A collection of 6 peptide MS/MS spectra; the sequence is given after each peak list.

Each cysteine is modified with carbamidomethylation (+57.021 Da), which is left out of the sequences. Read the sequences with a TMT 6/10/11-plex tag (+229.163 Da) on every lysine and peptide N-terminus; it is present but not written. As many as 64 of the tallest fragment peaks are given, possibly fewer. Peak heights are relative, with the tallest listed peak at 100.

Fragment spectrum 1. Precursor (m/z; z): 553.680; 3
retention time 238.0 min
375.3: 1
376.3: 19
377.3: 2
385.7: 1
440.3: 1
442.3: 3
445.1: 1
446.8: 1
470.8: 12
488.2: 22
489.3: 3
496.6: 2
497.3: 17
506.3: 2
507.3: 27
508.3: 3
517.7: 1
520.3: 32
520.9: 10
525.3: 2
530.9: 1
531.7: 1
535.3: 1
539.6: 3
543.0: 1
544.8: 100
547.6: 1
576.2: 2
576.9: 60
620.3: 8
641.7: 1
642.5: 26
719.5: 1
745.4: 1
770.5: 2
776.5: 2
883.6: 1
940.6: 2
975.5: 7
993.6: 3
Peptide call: ADGLAIIGVLMK
Confidence in the match: fairly high
Other candidates: -
Mods: only the fixed ones; Formula: C70[13C]8H137N15[15N]2O19S; Bond coverage: 6 of 11
Assigned peaks:
375.3: 1 = ?
376.3: 19 = y1
377.3: 2 = y1 13C
385.7: 1 = ?
440.3: 1 = ?
442.3: 3 = b7++
445.1: 1 = ?
446.8: 1 = ?
470.8: 12 = b8++
488.2: 22 = ?
489.3: 3 = ?
496.6: 2 = ?
497.3: 17 = ?
506.3: 2 = ?
507.3: 27 = y2
508.3: 3 = y2 13C
517.7: 1 = ?
520.3: 32 = b9++
520.9: 10 = ?
525.3: 2 = ?
530.9: 1 = ?
531.7: 1 = ?
535.3: 1 = ?
539.6: 3 = ?
543.0: 1 = ?
544.8: 100 = ?
547.6: 1 = ?
576.2: 2 = ?
576.9: 60 = b10++
620.3: 8 = y3
641.7: 1 = ?
642.5: 26 = b11++
719.5: 1 = ?
745.4: 1 = ?
770.5: 2 = b6
776.5: 2 = ?
883.6: 1 = b7
940.6: 2 = b8
975.5: 7 = ?
993.6: 3 = ?

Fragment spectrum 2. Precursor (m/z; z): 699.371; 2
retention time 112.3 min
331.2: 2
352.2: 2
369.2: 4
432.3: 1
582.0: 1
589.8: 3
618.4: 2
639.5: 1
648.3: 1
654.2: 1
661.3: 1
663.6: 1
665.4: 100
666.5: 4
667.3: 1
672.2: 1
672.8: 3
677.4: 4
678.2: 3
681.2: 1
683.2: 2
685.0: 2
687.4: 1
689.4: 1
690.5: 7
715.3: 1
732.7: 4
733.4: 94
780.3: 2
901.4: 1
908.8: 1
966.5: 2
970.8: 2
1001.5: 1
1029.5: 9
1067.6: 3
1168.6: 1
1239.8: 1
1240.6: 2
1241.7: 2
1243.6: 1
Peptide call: TTWDPAQPPR
Confidence in the match: high
Other candidates: -
Mods: only the fixed ones; Formula: C60[13C]4H97N16[15N]O18; Bond coverage: 4 of 9
Assigned peaks:
331.2: 2 = ?
352.2: 2 = ?
369.2: 4 = y3
432.3: 1 = ?
582.0: 1 = ?
589.8: 3 = ?
618.4: 2 = ?
639.5: 1 = ?
648.3: 1 = ?
654.2: 1 = ?
661.3: 1 = ?
663.6: 1 = ?
665.4: 100 = y6
666.5: 4 = y6 13C
667.3: 1 = ?
672.2: 1 = ?
672.8: 3 = ?
677.4: 4 = ?
678.2: 3 = ?
681.2: 1 = ?
683.2: 2 = ?
685.0: 2 = ?
687.4: 1 = ?
689.4: 1 = ?
690.5: 7 = prec-H2O++
715.3: 1 = ?
732.7: 4 = ?
733.4: 94 = b4
780.3: 2 = ?
901.4: 1 = ?
908.8: 1 = ?
966.5: 2 = y8
970.8: 2 = ?
1001.5: 1 = ?
1029.5: 9 = b7
1067.6: 3 = y9
1168.6: 1 = ?
1239.8: 1 = ?
1240.6: 2 = ?
1241.7: 2 = ?
1243.6: 1 = ?

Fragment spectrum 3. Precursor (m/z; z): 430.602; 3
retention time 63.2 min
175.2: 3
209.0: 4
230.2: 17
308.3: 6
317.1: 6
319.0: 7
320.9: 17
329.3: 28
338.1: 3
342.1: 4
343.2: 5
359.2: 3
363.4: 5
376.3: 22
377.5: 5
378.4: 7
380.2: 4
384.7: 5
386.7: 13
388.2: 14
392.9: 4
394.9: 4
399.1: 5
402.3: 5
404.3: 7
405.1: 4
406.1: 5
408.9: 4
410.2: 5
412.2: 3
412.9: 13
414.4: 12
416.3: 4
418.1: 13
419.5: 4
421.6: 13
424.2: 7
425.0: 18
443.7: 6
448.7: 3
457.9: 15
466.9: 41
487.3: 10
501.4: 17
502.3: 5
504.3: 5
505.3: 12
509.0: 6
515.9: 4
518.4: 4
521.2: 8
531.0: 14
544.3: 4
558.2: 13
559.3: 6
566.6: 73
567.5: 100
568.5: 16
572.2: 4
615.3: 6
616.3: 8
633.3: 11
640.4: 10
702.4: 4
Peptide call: SALRQEK
Confidence in the match: high
Other candidates: -
Mods: only the fixed ones; Formula: C50[13C]8H102N14[15N]2O16; Bond coverage: 6 of 6
Assigned peaks:
175.2: 3 = ?
209.0: 4 = ?
230.2: 17 = ?
308.3: 6 = ?
317.1: 6 = b1
319.0: 7 = ?
320.9: 17 = ?
329.3: 28 = b4++
338.1: 3 = ?
342.1: 4 = ?
343.2: 5 = ?
359.2: 3 = y1-NH3
363.4: 5 = ?
376.3: 22 = y1
377.5: 5 = ?
378.4: 7 = ?
380.2: 4 = ?
384.7: 5 = ?
386.7: 13 = ?
388.2: 14 = b2
392.9: 4 = ?
394.9: 4 = ?
399.1: 5 = ?
402.3: 5 = ?
404.3: 7 = ?
405.1: 4 = ?
406.1: 5 = ?
408.9: 4 = ?
410.2: 5 = ?
412.2: 3 = ?
412.9: 13 = ?
414.4: 12 = ?
416.3: 4 = ?
418.1: 13 = ?
419.5: 4 = ?
421.6: 13 = ?
424.2: 7 = ?
425.0: 18 = prec-H2O+++
443.7: 6 = ?
448.7: 3 = ?
457.9: 15 = b6++
466.9: 41 = ?
487.3: 10 = y6++ or y2-H2O
501.4: 17 = b3
502.3: 5 = b3 13C
504.3: 5 = ?
505.3: 12 = y2
509.0: 6 = ?
515.9: 4 = ?
518.4: 4 = ?
521.2: 8 = ?
531.0: 14 = ?
544.3: 4 = ?
558.2: 13 = ?
559.3: 6 = ?
566.6: 73 = ?
567.5: 100 = ?
568.5: 16 = ?
572.2: 4 = ?
615.3: 6 = y3-H2O
616.3: 8 = y3-NH3
633.3: 11 = y3
640.4: 10 = b4-NH3
702.4: 4 = ?

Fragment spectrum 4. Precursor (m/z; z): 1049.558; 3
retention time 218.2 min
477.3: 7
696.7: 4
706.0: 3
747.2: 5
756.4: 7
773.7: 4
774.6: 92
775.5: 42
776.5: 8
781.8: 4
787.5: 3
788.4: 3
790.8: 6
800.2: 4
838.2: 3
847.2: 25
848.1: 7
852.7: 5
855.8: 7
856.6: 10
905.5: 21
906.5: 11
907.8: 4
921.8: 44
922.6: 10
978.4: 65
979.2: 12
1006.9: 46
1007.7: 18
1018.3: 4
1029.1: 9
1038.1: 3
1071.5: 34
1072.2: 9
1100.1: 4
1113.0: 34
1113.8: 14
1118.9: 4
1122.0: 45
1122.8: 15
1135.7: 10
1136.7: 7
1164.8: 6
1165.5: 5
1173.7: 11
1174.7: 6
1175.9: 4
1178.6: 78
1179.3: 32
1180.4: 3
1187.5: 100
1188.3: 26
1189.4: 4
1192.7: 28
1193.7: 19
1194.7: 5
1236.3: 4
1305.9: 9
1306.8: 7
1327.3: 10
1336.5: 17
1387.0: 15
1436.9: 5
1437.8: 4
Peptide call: GLQVVEHACSVTSLMLGETMPSITK
Confidence in the match: fairly high
Other candidates: -
Mods: only the fixed ones; Formula: C130[13C]8H234N32[15N]2O42S3; Bond coverage: 9 of 24
Assigned peaks:
477.3: 7 = y2
696.7: 4 = ?
706.0: 3 = ?
747.2: 5 = ?
756.4: 7 = ?
773.7: 4 = ?
774.6: 92 = y5
775.5: 42 = ?
776.5: 8 = ?
781.8: 4 = ?
787.5: 3 = ?
788.4: 3 = ?
790.8: 6 = ?
800.2: 4 = ?
838.2: 3 = ?
847.2: 25 = b14-H2O++
848.1: 7 = ?
852.7: 5 = ?
855.8: 7 = b6
856.6: 10 = ?
905.5: 21 = y6
906.5: 11 = y6 13C
907.8: 4 = ?
921.8: 44 = b15++
922.6: 10 = ?
978.4: 65 = b16++
979.2: 12 = ?
1006.9: 46 = b17++ or y7
1007.7: 18 = ?
1018.3: 4 = ?
1029.1: 9 = ?
1038.1: 3 = ?
1071.5: 34 = b18++
1072.2: 9 = ?
1100.1: 4 = ?
1113.0: 34 = ?
1113.8: 14 = ?
1118.9: 4 = ?
1122.0: 45 = b19++
1122.8: 15 = ?
1135.7: 10 = y8
1136.7: 7 = y8 13C
1164.8: 6 = ?
1165.5: 5 = ?
1173.7: 11 = ?
1174.7: 6 = ?
1175.9: 4 = ?
1178.6: 78 = ?
1179.3: 32 = ?
1180.4: 3 = ?
1187.5: 100 = b20++
1188.3: 26 = ?
1189.4: 4 = ?
1192.7: 28 = y9
1193.7: 19 = y9 13C
1194.7: 5 = ?
1236.3: 4 = ?
1305.9: 9 = y10
1306.8: 7 = y10 13C
1327.3: 10 = ?
1336.5: 17 = ?
1387.0: 15 = ?
1436.9: 5 = y11
1437.8: 4 = y11 13C

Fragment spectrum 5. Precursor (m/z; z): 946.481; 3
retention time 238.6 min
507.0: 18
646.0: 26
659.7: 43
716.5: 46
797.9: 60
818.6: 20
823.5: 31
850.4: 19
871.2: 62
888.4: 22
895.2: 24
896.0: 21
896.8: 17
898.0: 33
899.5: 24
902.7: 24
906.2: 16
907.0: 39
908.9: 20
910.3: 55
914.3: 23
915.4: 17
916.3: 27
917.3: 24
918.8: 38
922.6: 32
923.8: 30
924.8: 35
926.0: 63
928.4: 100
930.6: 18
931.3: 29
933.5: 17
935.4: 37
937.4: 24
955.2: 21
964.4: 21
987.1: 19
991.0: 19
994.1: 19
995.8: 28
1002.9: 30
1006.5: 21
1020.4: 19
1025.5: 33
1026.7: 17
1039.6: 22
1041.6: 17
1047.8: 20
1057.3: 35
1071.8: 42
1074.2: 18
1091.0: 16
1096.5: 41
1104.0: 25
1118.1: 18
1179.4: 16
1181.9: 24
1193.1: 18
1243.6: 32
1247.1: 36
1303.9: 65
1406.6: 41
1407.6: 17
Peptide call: ALDFHAETGFIYFADTTSYLIGR
Confidence in the match: fairly high
Other candidates: -
Mods: only the fixed ones; Formula: C130[13C]4H194N29[15N]O38; Bond coverage: 8 of 22
Assigned peaks:
507.0: 18 = ?
646.0: 26 = ?
659.7: 43 = b10++
716.5: 46 = b11++
797.9: 60 = b12++
818.6: 20 = ?
823.5: 31 = ?
850.4: 19 = ?
871.2: 62 = b13++
888.4: 22 = ?
895.2: 24 = ?
896.0: 21 = ?
896.8: 17 = ?
898.0: 33 = b14-H2O++
899.5: 24 = ?
902.7: 24 = ?
906.2: 16 = ?
907.0: 39 = b14++
908.9: 20 = ?
910.3: 55 = y8
914.3: 23 = ?
915.4: 17 = ?
916.3: 27 = ?
917.3: 24 = ?
918.8: 38 = ?
922.6: 32 = ?
923.8: 30 = ?
924.8: 35 = ?
926.0: 63 = ?
928.4: 100 = ?
930.6: 18 = ?
931.3: 29 = ?
933.5: 17 = ?
935.4: 37 = ?
937.4: 24 = ?
955.2: 21 = ?
964.4: 21 = b15++
987.1: 19 = ?
991.0: 19 = ?
994.1: 19 = ?
995.8: 28 = ?
1002.9: 30 = ?
1006.5: 21 = ?
1020.4: 19 = ?
1025.5: 33 = y9
1026.7: 17 = y9 13C
1039.6: 22 = ?
1041.6: 17 = ?
1047.8: 20 = ?
1057.3: 35 = ?
1071.8: 42 = ?
1074.2: 18 = ?
1091.0: 16 = ?
1096.5: 41 = y10
1104.0: 25 = ?
1118.1: 18 = ?
1179.4: 16 = ?
1181.9: 24 = ?
1193.1: 18 = ?
1243.6: 32 = y11
1247.1: 36 = b20++
1303.9: 65 = b21++
1406.6: 41 = y12
1407.6: 17 = y12 13C

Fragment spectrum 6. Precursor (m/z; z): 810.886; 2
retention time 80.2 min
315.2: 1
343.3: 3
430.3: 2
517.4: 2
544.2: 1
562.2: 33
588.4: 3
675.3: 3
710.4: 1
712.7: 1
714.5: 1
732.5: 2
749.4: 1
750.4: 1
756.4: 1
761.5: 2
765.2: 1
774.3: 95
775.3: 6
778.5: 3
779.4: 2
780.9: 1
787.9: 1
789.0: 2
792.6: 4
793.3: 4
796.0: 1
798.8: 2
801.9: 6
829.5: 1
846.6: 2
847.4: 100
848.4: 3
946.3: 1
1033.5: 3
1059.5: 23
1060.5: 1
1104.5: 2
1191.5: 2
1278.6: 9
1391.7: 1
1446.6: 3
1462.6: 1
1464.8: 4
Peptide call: ISSASGDPDSGGGER
Confidence in the match: high
Other candidates: -
Mods: only the fixed ones; Formula: C61[13C]4H106N19[15N]O28; Bond coverage: 8 of 14
Assigned peaks:
315.2: 1 = a1
343.3: 3 = b1
430.3: 2 = b2
517.4: 2 = ?
544.2: 1 = ?
562.2: 33 = y6
588.4: 3 = b4
675.3: 3 = b5
710.4: 1 = ?
712.7: 1 = ?
714.5: 1 = ?
732.5: 2 = b6
749.4: 1 = ?
750.4: 1 = ?
756.4: 1 = ?
761.5: 2 = ?
765.2: 1 = ?
774.3: 95 = y8
775.3: 6 = y8 13C
778.5: 3 = ?
779.4: 2 = ?
780.9: 1 = ?
787.9: 1 = ?
789.0: 2 = ?
792.6: 4 = ?
793.3: 4 = ?
796.0: 1 = ?
798.8: 2 = ?
801.9: 6 = prec-H2O++
829.5: 1 = b7-H2O
846.6: 2 = ?
847.4: 100 = b7
848.4: 3 = b7 13C
946.3: 1 = ?
1033.5: 3 = y11
1059.5: 23 = b9
1060.5: 1 = b9 13C
1104.5: 2 = ?
1191.5: 2 = ?
1278.6: 9 = y14
1391.7: 1 = ?
1446.6: 3 = b14
1462.6: 1 = ?
1464.8: 4 = ?

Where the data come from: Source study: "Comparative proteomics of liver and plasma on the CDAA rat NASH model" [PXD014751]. The sample derives from Rattus norvegicus. Experimental condition: strain: Han Wistar (RjHan:WI); time: 12 weeks on diet; diet: CDAA and CSAA animals mixed in one TMT plex. Proteolytic enzyme: trypsin. The instrument was Orbitrap Fusion Lumos, and the fragmentation method was CID. Fragments were measured at unit resolution, so match them within 0.5 m/z.